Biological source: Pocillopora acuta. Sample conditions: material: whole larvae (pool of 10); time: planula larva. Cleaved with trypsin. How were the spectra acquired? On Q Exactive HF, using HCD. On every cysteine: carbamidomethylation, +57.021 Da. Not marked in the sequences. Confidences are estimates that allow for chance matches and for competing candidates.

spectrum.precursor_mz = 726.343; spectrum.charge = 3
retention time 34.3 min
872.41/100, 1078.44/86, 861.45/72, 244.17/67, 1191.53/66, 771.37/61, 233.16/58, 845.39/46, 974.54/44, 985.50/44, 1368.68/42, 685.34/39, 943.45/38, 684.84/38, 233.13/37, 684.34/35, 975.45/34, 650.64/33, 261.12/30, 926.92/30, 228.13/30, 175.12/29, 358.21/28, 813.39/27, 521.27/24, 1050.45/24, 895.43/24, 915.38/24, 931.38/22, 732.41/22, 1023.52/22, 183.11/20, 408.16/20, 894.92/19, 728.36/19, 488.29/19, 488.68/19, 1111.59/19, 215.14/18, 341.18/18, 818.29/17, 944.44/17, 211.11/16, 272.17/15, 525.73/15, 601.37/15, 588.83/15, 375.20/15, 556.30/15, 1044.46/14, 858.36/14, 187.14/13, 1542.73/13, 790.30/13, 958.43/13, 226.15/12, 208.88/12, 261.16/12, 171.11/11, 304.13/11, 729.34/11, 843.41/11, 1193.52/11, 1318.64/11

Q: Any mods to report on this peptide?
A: Yes, modified as follows: oxidation on M5.

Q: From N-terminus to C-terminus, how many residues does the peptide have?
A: 18 residues long.

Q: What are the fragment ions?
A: 175.12 = y1, 375.20 = y3, 488.29 = y4, 601.37 = y5, 732.41 = y6, 861.45 = y7, 974.54 = y8, 1111.59 = y9, 556.30 = y9++, 1368.68 = y11, 684.84 = y11++, 728.36 = y12++, 1542.73 = y13, 926.92 = y15++, 975.45 = y16++, 650.64 = y16+++, 228.13 = b2, 845.39 = b14++, 894.92 = y15-CH4SO++, 943.45 = y16-CH4SO++, 211.11 = b2-NH3, 408.16 = int(PYM(+15.99)), 685.34 = y11++ 13C, 895.43 = y15-CH4SO++ 13C

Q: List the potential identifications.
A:
* INPYM(+15.99)SSPCHIEMILAER, almost certain, 99%